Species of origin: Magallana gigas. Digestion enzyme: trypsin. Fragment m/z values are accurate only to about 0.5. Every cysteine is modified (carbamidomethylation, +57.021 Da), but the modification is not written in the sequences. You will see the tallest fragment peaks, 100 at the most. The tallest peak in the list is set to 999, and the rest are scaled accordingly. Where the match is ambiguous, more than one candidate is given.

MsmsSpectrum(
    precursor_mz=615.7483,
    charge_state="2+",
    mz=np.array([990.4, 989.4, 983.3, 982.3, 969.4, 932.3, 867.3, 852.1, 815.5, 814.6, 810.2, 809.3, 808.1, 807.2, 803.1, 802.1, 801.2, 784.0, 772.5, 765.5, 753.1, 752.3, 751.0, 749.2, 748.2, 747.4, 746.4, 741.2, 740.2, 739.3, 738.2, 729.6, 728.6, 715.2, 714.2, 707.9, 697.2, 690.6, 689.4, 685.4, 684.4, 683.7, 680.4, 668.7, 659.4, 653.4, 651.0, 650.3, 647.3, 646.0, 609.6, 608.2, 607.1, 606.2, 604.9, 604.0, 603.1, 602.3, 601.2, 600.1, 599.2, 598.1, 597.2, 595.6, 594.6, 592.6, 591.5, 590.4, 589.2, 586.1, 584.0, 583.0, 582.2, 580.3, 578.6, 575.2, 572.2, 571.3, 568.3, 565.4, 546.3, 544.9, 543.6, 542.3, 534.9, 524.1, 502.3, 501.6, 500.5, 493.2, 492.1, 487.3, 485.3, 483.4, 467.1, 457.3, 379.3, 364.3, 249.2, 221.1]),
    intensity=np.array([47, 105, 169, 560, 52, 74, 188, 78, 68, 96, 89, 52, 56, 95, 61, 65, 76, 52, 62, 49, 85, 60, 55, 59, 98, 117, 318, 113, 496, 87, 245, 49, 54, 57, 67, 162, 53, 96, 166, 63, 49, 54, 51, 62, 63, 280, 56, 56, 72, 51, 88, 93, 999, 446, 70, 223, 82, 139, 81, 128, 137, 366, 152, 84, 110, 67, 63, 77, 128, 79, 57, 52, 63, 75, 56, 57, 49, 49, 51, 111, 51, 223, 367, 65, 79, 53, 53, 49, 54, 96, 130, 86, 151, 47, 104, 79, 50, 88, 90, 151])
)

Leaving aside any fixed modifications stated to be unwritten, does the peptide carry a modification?
No modification to report.

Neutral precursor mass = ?
1229.482 Da, obtained as 2 × (m/z − 1.00728).

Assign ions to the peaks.
y6+ = 738.2, y7+ +E = 867.3, y8+ +D = 982.3, y9++ +F = 565.4, b2+ +TF = 249.2, b4+ +DE = 493.2, b8+ = 969.4, a2+ = 221.1, y4+ or y8++ = 492.1, y8+ iso1 = 983.3

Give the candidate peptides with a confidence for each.
TFDEMDTESR (99%)

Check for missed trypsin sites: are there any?
Zero.